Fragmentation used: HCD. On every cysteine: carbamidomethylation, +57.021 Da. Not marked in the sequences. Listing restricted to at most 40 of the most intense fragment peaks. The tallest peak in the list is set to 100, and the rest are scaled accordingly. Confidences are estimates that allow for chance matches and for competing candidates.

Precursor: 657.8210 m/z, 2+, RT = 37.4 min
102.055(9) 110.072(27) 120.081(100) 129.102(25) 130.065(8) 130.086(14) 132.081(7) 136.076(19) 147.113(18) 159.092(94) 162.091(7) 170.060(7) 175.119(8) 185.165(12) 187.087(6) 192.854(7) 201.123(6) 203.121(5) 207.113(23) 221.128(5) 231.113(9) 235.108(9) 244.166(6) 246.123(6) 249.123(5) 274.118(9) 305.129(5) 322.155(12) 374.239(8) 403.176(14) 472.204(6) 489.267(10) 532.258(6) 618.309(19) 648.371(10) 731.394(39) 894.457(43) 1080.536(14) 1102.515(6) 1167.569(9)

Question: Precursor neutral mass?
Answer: It comes to 1313.627 Da, via (m/z − 1.00728) × 2.

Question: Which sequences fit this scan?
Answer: FSWYLEDNIK
Confidence: firm

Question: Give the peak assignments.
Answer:
* 147.113 = y1
* 374.239 = y3
* 489.267 = y4
* 618.309 = y5
* 731.394 = y6
* 894.457 = y7
* 1080.536 = y8
* 1167.569 = y9
* 235.108 = b2
* 129.102 = y1-H2O
* 130.086 = y1-NH3
* 532.258 = y8-NH3²⁺
* 403.176 = b3-H2O
* 207.113 = a2
* 246.123 = int SW-CO
* 274.118 = int SW
* 472.204 = int LEDN
* 102.055 = Imm-E
* 120.081 = Imm-F
* 136.076 = Imm-Y
* 159.092 = Imm-W

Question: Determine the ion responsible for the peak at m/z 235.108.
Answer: It is b2 at m/z 235.108: the first 2 residues (FS), charge 1+.

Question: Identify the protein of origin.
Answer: Ceruloplasmin (CP, P00450), residues 228 to 237.

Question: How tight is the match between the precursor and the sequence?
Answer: Against the calculated m/z of 657.8219, the error is -1.3 ppm.